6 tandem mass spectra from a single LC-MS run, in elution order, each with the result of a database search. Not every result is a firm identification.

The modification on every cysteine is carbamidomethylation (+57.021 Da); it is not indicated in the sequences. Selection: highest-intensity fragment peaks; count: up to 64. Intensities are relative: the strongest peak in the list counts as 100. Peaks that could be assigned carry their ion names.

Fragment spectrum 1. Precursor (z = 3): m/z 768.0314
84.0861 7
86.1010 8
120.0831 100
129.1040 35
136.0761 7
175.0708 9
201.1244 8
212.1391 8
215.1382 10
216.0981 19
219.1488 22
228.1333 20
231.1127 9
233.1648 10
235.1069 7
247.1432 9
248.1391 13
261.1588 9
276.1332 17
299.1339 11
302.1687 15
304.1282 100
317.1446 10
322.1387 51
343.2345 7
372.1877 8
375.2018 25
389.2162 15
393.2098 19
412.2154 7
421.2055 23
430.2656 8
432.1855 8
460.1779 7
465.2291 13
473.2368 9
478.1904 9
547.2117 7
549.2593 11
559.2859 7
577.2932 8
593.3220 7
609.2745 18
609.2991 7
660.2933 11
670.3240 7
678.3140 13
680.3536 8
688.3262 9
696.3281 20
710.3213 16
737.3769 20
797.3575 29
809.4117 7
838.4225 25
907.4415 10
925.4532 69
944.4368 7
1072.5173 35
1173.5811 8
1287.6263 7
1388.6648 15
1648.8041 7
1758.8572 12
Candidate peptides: unidentified
Measured neutral mass: 2301.072 Da

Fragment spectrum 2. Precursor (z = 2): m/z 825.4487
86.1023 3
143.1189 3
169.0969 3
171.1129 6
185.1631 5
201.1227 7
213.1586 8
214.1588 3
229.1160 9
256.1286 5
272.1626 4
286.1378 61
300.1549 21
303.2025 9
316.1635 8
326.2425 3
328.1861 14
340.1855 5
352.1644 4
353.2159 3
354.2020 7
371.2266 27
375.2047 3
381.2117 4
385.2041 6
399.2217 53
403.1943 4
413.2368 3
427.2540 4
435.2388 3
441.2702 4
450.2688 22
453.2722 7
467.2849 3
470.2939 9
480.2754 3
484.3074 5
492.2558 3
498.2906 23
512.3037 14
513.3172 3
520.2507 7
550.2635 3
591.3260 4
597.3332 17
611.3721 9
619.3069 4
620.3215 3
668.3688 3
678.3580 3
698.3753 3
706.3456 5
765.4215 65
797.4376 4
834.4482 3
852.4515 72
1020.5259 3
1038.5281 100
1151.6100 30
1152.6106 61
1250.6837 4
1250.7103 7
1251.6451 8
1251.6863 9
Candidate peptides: unassigned
Measured neutral mass: 1648.883 Da

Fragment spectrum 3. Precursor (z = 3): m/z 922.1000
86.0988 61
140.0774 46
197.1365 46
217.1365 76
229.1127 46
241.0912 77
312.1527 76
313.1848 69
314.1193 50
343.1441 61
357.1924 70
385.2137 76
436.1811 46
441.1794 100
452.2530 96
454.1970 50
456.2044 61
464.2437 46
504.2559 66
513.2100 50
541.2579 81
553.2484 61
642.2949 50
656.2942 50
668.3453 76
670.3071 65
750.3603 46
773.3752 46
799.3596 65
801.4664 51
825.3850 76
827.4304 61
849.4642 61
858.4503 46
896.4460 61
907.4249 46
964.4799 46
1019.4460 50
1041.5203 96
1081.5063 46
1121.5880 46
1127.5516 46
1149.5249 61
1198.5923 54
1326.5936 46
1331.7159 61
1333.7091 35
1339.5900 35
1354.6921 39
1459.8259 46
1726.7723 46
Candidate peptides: no confident match
Measured neutral mass: 2763.278 Da

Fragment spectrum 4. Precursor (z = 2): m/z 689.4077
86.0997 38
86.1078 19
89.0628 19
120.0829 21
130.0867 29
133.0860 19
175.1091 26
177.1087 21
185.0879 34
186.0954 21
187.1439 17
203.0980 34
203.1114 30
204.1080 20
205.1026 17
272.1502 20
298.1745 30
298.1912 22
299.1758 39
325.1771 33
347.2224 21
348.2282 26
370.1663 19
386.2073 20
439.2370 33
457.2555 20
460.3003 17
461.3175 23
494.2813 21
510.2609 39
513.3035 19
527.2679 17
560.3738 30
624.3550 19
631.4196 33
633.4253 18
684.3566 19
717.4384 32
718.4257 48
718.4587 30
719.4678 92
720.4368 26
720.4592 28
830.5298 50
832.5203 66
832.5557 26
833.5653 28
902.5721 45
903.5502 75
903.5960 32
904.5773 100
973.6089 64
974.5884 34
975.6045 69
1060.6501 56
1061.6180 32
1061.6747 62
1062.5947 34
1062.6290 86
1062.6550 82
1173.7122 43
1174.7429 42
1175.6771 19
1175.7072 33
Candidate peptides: unknown
Measured neutral mass: 1376.801 Da

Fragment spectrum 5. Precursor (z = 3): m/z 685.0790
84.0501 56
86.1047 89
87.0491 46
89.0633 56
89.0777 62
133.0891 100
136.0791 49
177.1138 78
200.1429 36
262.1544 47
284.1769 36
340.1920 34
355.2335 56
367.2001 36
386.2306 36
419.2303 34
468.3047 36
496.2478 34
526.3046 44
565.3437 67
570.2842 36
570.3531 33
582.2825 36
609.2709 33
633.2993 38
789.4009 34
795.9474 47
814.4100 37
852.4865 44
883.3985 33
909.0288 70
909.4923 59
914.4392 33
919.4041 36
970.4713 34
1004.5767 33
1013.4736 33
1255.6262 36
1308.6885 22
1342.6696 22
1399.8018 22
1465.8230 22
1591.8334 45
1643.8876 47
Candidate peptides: no confident match
Measured neutral mass: 2052.215 Da

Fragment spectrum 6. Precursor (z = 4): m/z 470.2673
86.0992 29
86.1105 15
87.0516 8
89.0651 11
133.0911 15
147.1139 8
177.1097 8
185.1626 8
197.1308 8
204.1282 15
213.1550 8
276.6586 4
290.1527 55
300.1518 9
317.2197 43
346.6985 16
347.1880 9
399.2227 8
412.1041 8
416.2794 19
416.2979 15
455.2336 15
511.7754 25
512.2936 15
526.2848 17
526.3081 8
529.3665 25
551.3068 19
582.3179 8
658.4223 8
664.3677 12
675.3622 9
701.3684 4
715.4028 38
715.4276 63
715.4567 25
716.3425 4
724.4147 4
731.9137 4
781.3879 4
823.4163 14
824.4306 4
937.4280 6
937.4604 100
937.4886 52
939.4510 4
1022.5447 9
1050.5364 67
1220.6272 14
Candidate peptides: none found
Measured neutral mass: 1877.040 Da

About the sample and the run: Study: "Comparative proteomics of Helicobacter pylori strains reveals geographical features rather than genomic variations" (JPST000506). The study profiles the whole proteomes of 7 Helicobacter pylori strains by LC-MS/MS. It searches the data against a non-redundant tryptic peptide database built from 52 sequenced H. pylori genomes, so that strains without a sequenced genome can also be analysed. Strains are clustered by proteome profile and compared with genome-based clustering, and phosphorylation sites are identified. Sample conditions: organism: Helicobacter pylori. Protein digestion was performed with trypsin.